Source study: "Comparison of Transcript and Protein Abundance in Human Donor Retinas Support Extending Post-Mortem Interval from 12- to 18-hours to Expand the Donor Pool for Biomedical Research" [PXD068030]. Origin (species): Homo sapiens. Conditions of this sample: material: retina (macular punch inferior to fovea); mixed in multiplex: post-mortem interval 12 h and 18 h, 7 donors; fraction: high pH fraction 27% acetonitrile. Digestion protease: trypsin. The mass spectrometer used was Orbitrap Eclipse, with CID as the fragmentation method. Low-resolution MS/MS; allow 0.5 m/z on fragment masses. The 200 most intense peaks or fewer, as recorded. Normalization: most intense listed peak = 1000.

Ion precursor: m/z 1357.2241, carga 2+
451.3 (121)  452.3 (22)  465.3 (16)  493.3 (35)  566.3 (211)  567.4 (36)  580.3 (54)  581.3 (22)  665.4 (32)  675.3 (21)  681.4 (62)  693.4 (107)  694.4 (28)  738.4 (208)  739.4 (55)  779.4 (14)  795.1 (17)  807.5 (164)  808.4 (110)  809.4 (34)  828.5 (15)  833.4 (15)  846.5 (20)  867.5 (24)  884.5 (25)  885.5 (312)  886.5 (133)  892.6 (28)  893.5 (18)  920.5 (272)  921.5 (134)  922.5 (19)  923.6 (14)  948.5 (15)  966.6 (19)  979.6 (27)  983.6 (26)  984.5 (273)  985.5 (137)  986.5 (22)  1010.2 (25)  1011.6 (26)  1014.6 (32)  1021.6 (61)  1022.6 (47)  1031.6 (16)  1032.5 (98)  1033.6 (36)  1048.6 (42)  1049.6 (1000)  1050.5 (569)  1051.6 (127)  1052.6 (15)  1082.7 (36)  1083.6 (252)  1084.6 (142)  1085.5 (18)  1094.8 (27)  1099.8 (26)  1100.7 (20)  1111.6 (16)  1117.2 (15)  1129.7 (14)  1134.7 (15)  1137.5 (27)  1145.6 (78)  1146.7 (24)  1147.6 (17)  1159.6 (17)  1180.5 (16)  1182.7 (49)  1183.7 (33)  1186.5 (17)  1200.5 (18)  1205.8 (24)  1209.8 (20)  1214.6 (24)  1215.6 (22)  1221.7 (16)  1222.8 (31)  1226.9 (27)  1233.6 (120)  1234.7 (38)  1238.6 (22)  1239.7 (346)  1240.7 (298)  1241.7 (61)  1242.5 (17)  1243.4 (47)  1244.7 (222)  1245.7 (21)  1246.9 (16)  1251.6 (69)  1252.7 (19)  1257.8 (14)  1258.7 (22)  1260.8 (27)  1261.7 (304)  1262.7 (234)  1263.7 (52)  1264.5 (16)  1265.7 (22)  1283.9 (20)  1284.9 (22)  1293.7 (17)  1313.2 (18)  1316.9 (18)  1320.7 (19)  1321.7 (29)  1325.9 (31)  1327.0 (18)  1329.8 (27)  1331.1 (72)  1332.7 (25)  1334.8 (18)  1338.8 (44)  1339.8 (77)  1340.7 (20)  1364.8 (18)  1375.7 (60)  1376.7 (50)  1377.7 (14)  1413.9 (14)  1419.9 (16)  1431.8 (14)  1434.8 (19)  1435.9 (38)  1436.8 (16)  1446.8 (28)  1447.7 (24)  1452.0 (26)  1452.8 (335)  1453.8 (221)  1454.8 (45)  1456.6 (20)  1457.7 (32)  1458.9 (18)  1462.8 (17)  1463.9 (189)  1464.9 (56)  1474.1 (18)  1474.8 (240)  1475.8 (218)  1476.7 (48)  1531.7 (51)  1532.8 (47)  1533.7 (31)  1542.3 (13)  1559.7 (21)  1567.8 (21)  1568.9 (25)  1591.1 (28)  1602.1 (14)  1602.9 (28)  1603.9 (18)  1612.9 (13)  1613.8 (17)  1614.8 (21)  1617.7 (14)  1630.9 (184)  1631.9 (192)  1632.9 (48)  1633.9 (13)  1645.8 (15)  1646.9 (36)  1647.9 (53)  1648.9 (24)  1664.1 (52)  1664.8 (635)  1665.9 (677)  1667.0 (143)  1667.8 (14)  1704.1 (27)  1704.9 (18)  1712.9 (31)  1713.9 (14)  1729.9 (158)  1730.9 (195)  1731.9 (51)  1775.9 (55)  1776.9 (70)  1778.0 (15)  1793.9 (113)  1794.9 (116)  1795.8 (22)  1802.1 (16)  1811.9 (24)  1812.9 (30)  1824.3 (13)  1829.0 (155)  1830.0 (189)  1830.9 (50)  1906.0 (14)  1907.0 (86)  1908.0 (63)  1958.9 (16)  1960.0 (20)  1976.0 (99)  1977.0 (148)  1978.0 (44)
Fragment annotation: 451.3 y1, 452.3 y1 iso1, 493.3 b2, 566.3 y2, 567.4 y2 iso1, 580.3 b3, 581.3 b3 iso1, 665.4 a4, 675.3 b4-H2O, 681.4 y3, 693.4 b4, 694.4 b4 iso1, 738.4 y4, 739.4 y4 iso1, 807.5 b5, 808.4 b5 iso1, 867.5 y5-H2O, 885.5 y5, 886.5 y5 iso1, 892.6 a6, 920.5 b6, 921.5 b6 iso1, 984.5 y6, 985.5 y6 iso1, 1021.6 a7, 1032.5 b7-NH3, 1033.6 b7-NH3 iso1, 1049.6 b7, 1050.5 b7 iso1, 1083.6 y7, 1084.6 y7 iso1, 1146.7 b8, 1147.6 b8 iso1, 1182.7 y8, 1183.7 y8 iso1, 1222.8 y9-NH3, 1239.7 y9, 1240.7 y9 iso1, 1244.7 b9-NH3, 1245.7 b9-NH3 iso1, 1261.7 b9, 1262.7 b9 iso1, 1321.7 y10-NH3, 1338.8 y10, 1375.7 b10, 1376.7 b10 iso1, 1446.8 a11, 1452.8 y11, 1453.8 y11 iso1, 1457.7 b11-NH3, 1458.9 b11-NH3 iso1, 1474.8 b11, 1475.8 b11 iso1, 1531.7 b12, 1532.8 b12 iso1, 1567.8 y12, 1602.9 a13, 1630.9 b13, 1631.9 b13 iso1, 1646.9 y13-H2O, 1647.9 y13-NH3, 1648.9 y13-NH3 iso1, 1664.8 y13, 1665.9 y13 iso1, 1712.9 b14-NH3, 1713.9 b14-NH3 iso1, 1729.9 b14, 1730.9 b14 iso1, 1775.9 y14-H2O, 1776.9 y14-NH3, 1778.0 y14-NH3 iso1, 1793.9 y14, 1794.9 y14 iso1, 1811.9 b15-NH3, 1812.9 b15-NH3 iso1, 1829.0 b15, 1830.0 b15 iso1, 1907.0 y15, 1908.0 y15 iso1, 1976.0 b16, 1977.0 b16 iso1
Best candidate: (tmtpro)-GMSLNLEPDNVGVVVFGN(deam)DK(tmtpro) [98%]
PTMs: a TMTpro tag on the N-terminus, deamidation on N18 and a TMTpro tag on K20; Chemical formula: C107[13C]14H195N25[15N]4O38S; Calculated mass: 2712.4290 Da; Precursor mass error: +1.7 ppm; Bond coverage: 18 of 19; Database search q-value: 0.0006; Source protein: ATP synthase F(1) complex subunit alpha, mitochondrial (ATP5F1A, P25705); Taxon: Homo sapiens; Neutral mass: 2712.434 Da